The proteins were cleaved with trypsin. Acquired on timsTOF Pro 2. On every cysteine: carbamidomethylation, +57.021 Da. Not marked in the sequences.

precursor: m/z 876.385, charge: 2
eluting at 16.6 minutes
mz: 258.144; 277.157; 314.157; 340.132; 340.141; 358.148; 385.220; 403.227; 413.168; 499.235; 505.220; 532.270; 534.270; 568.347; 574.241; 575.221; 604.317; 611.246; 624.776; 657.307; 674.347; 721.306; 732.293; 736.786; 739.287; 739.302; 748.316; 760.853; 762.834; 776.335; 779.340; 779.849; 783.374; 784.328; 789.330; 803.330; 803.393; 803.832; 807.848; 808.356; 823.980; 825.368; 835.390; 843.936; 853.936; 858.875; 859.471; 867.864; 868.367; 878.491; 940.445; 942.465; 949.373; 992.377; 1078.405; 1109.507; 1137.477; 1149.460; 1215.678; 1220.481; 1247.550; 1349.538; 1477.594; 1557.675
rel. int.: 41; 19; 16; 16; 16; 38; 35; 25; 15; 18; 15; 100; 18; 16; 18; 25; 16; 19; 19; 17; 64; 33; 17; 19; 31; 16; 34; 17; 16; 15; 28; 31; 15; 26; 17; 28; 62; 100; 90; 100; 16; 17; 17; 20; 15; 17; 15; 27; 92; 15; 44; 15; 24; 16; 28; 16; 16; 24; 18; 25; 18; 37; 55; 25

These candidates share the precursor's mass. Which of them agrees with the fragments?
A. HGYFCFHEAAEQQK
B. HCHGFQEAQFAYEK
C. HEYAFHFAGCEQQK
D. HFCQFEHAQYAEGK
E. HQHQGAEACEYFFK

Choice A, HGYFCFHEAAEQQK. Per candidate, the matched b and y ions number 20 for A, 2 for B, 8 for C, 2 for D and 3 for E.

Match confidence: 99%
Fragment assignments:
808.36: y13(2+)+i
532.27: y4
807.85: y13(2+)
674.35: y6
803.39: y7
1477.59: b12
940.45: y8
258.14: y2-NH3
358.15: b3
1349.54: b11
385.22: y3-H2O
779.85: y12(2+)+i
803.33: b13(2+)
1078.41: b8
779.34: y12(2+)
867.86: prec-NH3(2+)
403.23: y3
1557.68: y12
575.22: b9(2+)
1220.48: b10
949.37: b7
1149.46: b9
1247.55: y10
340.14: b3-H2O
739.30: b12(2+)
505.22: b4